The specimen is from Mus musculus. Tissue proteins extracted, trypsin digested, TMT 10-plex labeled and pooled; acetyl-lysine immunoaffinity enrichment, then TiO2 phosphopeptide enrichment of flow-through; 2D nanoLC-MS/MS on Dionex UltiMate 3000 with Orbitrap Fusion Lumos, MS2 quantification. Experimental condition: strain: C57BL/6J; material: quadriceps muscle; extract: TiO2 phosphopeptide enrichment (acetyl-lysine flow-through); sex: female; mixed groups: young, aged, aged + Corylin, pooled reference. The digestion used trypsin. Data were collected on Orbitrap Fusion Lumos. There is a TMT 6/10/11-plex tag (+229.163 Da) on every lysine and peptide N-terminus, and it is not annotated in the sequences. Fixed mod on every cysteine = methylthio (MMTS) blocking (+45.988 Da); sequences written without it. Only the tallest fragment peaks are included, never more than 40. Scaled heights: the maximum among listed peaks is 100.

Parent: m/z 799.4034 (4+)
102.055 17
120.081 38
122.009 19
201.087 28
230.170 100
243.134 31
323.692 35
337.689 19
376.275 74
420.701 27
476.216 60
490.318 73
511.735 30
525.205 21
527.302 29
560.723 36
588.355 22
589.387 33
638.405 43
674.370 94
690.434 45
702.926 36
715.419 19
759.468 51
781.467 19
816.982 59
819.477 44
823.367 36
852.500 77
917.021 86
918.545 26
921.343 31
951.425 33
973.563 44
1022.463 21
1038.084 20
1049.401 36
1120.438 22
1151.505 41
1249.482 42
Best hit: DLS[Phospho]FCQAELEADLEKVETVNK 0.99
Formula: C127[13C]12H228N28[15N]3O47PS2
Monoisotopic mass: 3193.5897 Da
Explained intensity: 82%
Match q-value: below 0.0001
Protein: Sorbin and SH3 domain-containing protein 1 (Sorbs1, Q62417)
Taxon: Mus musculus
Order not shown by the fragments: D1-C5
Marked peaks: 102.055 is immonium E; 120.081 is immonium F; 201.087 is int(AE); 230.170 is tag ion; 243.134 is int(EL); 376.275 is y1; 490.318 is y2; 527.302 is b3-H3PO4; 589.387 is y3; 638.405 is y7²⁺; 674.370 is b4-H3PO4; 690.434 is y4; 702.926 is y8²⁺; 715.419 is int(DLEK); 759.468 is y9²⁺; 816.982 is y10²⁺; 819.477 is y5; 823.367 is b5-H3PO4; 852.500 is y11²⁺; 917.021 is y12²⁺; 918.545 is y6; 921.343 is b5; 951.425 is b6-H3PO4; 973.563 is y13²⁺; 1022.463 is b7-H3PO4; 1038.084 is y14²⁺; 1049.401 is b6; 1120.438 is b7; 1151.505 is b8-H3PO4; 1249.482 is b8